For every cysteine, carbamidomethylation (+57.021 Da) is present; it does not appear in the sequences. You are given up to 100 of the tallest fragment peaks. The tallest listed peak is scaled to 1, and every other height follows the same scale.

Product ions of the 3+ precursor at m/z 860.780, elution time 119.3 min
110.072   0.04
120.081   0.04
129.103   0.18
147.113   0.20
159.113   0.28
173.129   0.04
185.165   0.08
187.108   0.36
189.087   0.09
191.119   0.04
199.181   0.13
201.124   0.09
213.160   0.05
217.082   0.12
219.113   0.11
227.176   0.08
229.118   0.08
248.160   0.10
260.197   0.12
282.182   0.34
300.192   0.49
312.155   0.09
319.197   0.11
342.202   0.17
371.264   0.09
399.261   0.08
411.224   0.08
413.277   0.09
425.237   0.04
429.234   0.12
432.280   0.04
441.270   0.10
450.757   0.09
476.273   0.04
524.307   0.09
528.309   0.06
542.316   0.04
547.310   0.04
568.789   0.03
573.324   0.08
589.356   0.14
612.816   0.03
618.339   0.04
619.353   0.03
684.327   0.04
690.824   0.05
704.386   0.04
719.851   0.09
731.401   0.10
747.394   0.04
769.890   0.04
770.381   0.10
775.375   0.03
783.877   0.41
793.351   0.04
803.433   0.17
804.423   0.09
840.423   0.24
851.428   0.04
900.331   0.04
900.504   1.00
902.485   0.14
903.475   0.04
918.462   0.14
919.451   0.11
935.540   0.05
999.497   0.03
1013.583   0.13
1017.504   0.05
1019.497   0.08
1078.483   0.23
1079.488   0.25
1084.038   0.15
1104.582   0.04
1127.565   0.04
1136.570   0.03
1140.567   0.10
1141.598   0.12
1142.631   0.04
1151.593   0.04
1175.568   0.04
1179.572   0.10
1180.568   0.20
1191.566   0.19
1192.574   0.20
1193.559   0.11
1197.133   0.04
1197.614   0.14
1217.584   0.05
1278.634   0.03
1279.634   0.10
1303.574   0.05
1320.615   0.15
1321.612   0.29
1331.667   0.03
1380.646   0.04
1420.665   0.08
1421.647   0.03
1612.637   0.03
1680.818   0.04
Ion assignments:
y_1	147.113
y_2	260.197
y_4	476.273
y_5	589.356
y_6	704.386
y_8	900.504
y_8++	450.757
y_9	1013.583
y_20++	1084.038
y_21++	1140.567
y_22++	1197.133
b_2	187.108
b_3	300.192
b_4	413.277
b_5	542.316
b_10	1136.570
b_10++	568.789
b_13++	684.327
b_14++	719.851
b_15++	783.877
b_16++	840.423
y_1-H2O	129.103
b_3-H2O	282.182
b_5-H2O	524.307
b_15-NH3++	775.375
a_2	159.113
int(LS-CO)	173.129
int(VI-CO)	185.165
int(SE-CO)	189.087
int(IL-CO)	199.181
int(LS)	201.124
int(VI)	213.160
int(SE)	217.082
int(IL)	227.176
int(DL)	229.118
int(PVD)	312.155
int(IPVD)	425.237
immonium H	110.072
Putative peptide: SVILEGDREHSSGAQIPVDLSELK isolated at M+1 (fairly confident, 90%)
PTMs: none
Elemental formula: C110H183N31O40
Theoretical neutral mass: 2578.3239 Da
Share of listed intensity explained: 52%
Taxon: Homo sapiens
Neutral mass: 2579.318 Da (M+1 peak)
Residues whose order the peaks leave open: S1-V2, G6-H10, S11-G13, P17-V18, S21-E22

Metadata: Material from Homo sapiens was analysed. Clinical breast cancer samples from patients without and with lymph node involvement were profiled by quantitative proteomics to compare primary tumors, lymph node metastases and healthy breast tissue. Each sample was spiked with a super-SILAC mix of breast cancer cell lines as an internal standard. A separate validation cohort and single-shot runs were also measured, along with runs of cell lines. Recorded for this sample: strain: MCF7; material: cell line. Protein cleavage by trypsin. Fragmented using HCD.